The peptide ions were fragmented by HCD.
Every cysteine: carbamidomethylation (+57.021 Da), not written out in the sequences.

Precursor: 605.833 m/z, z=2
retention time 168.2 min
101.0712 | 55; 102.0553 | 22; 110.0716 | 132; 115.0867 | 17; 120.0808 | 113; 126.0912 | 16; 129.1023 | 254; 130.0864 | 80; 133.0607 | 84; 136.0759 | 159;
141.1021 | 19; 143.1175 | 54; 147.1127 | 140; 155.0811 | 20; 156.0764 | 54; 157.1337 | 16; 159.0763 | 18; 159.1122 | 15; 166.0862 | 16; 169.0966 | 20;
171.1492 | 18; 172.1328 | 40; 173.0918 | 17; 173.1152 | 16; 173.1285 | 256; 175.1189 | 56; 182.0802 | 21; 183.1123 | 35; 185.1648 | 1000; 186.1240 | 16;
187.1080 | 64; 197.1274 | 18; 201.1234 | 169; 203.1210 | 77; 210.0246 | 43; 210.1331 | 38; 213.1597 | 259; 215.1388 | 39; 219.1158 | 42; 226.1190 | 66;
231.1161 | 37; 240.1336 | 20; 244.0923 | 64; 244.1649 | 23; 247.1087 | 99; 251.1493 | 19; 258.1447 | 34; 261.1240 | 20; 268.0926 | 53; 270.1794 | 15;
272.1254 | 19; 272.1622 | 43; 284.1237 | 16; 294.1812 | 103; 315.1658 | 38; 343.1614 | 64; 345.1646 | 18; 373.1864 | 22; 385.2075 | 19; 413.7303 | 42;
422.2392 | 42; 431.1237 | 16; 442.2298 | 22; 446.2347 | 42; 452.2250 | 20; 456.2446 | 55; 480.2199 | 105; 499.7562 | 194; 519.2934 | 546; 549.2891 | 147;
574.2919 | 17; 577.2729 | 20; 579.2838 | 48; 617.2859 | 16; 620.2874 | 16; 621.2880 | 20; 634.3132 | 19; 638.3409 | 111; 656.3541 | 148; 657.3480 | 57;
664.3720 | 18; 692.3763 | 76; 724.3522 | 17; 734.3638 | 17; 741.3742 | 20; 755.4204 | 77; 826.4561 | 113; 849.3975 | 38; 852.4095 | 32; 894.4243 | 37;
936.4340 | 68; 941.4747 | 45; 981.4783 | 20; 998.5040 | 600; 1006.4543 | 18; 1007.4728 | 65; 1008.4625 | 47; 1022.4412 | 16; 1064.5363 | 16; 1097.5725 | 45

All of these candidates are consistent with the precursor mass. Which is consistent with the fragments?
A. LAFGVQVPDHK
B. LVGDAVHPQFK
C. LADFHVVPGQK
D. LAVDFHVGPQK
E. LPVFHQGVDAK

Best fit: B
The b and y ion matches total 4 for A, 18 for B, 4 for C, 4 for D and 4 for E.

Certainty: 0.99
Identified fragments: 185.1648 = a2; 998.5040 = y9; 519.2934 = y4; 213.1597 = b2; 129.1023 = y1-H2O; 499.7562 = y9^2+; 656.3541 = y5; 549.2891 = y10^2+; 147.1127 = y1; 110.0716 = immonium H; 120.0808 = immonium F; 826.4561 = y7; 294.1812 = y2; 130.0864 = y1-NH3; 755.4204 = y6; 692.3763 = b7; 226.1190 = int PQ; 244.0923 = int GDA; 343.1614 = int VGDA; 101.0712 = immonium Q; 456.2446 = b5; 1097.5725 = y10; 941.4747 = y8; 422.2392 = y3; 413.7303 = y7^2+; 373.1864 = int PQF; 981.4783 = y9-NH3; 272.1254 = int VGD; 385.2075 = b4; 664.3720 = a7; 270.1794 = b3